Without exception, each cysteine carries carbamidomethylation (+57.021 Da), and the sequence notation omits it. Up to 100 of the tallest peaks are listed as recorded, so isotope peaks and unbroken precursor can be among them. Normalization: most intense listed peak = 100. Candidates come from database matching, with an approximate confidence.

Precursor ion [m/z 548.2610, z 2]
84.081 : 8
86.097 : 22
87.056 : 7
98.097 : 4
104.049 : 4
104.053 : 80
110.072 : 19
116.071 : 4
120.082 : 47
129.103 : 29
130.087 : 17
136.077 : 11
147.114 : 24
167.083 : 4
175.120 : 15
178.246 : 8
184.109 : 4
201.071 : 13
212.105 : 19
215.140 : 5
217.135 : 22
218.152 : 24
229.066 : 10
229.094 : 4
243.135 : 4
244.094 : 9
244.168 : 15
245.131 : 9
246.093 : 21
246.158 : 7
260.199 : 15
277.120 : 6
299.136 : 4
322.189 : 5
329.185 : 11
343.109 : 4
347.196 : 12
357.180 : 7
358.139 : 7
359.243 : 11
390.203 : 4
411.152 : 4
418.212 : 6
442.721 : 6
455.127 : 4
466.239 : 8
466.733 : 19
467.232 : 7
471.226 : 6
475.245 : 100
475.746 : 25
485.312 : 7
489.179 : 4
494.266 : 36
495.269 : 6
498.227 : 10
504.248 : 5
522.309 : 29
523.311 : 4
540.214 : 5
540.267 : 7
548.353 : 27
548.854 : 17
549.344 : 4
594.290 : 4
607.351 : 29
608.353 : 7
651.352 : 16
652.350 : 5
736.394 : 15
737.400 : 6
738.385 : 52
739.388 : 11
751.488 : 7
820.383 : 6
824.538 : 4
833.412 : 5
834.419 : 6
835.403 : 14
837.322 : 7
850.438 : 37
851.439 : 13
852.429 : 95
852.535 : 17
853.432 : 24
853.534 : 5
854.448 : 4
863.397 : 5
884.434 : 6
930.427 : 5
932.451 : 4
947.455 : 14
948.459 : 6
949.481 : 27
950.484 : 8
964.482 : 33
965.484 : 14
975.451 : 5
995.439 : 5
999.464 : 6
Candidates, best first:
1. MNNELFEAK - high, 99%
PTMs: none | Precursor mass error: +0.7 ppm | Matched intensity: 40% | Bonds covered: 8 of 8 | Precursor neutral mass: 1094.507 Da | Termini: one end was not made by the enzyme
Ions assigned: 84.081 = Imm-K-NH3, 86.097 = Imm-L/I, 87.056 = Imm-N, 104.053 = Imm-M, 120.082 = Imm-F, 129.103 = y(1)-H2O, 130.087 = y(1)-NH3, 147.114 = y(1), 218.152 = y(2), 229.066 = b(2)-NH3, 246.093 = b(2), 329.185 = y(3)-H2O, 343.109 = b(3)-NH3, 347.196 = y(3), 357.180 = int NEL, 358.139 = int NNE, 390.203 = int ELF, 471.226 = int NNEL, 489.179 = b(4), 494.266 = y(4), 495.269 = y(4) isotope, 504.248 = int NELF, 607.351 = y(5), 608.353 = y(5) isotope, 736.394 = y(6), 737.400 = y(6) isotope, 833.412 = y(7)-NH3, 850.438 = y(7), 851.439 = y(7) isotope, 947.455 = y(8)-NH3, 948.459 = y(8)-NH3 isotope, 964.482 = y(8), 965.484 = y(8) isotope

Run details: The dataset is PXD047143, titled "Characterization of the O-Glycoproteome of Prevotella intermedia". Species: Prevotella intermedia ATCC 25611 = DSM 20706. Experimental condition: strain: ATCC 25611. Proteolytic enzyme: trypsin. The peptides were measured on Orbitrap Fusion Lumos.